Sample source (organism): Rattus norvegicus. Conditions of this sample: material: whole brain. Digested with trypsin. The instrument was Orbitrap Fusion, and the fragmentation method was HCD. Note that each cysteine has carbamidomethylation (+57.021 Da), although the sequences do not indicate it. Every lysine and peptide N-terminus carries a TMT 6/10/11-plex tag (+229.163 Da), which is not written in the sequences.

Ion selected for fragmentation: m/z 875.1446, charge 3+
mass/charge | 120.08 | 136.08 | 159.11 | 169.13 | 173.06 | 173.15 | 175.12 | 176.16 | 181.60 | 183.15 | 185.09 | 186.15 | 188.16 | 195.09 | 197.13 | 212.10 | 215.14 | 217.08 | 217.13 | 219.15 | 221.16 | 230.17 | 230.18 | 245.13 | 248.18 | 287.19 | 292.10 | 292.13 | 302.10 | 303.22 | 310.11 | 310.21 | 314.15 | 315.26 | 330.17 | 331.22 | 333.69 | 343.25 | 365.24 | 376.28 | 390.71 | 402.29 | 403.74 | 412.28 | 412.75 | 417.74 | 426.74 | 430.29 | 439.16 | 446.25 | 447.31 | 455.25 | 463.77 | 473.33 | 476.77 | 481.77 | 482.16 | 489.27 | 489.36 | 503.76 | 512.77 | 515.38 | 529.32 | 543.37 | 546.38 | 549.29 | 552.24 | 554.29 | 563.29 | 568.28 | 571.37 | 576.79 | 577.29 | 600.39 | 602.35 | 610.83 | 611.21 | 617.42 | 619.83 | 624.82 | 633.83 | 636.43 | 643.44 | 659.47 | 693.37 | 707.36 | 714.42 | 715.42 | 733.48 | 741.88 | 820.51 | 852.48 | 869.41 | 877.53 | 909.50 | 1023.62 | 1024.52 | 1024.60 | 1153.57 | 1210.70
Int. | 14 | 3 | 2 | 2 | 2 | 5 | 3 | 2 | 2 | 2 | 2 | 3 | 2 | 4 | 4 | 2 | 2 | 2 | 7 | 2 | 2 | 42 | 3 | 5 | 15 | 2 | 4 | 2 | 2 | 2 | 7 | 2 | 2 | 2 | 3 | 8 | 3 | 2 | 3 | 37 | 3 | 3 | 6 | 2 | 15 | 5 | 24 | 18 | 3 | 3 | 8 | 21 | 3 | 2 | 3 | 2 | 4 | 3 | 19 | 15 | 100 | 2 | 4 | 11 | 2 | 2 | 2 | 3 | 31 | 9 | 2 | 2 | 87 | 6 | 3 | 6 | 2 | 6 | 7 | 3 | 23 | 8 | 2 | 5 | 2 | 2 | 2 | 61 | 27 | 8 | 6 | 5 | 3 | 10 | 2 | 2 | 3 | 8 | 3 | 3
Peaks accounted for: 376.28 [y(1)], 489.36 [y(2)], 636.43 [y(3)], 733.48 [y(4)], 820.51 [y(5)], 877.53 [y(6)], 1024.60 [y(7)], 1210.70 [y(9)], 331.22 [b(1)], 430.29 [b(2)], 543.37 [b(3)], 600.39 [b(4)], 715.42 [b(5)], 852.48 [b(6)], 426.74 [b(6)^2+], 909.50 [b(7)], 455.25 [b(7)^2+], 1024.52 [b(8)], 512.77 [b(8)^2+], 1153.57 [b(9)], 577.29 [b(9)^2+], 633.83 [b(10)^2+], 707.36 [b(11)^2+], 412.28 [b(2)-H2O], 417.74 [b(6)-H2O^2+], 446.25 [b(7)-H2O^2+], 503.76 [b(8)-H2O^2+], 568.28 [b(9)-H2O^2+], 624.82 [b(10)-H2O^2+], 741.88 [b(12)-H2O^2+], 303.22 [a(1)], 402.29 [a(2)], 515.38 [a(3)], 173.06 [int(GD)], 185.09 [int(SP)], 195.09 [int(HG)], 217.13 [int(PF-CO)], 245.13 [int(PF)], 292.13 [int(FGS)], 302.10 [int(GDE)], 310.11 [int(GDH)], 439.16 [int(HGDE)], 120.08 [immonium F], 230.17 [tag ion]
Possible peptides:
  TVIGDHGDELFSVFGSPFLK, 0.50
  TVIGDHGDEIFSVFGSPFLK, 0.50
Leucine and isoleucine cannot be told apart here.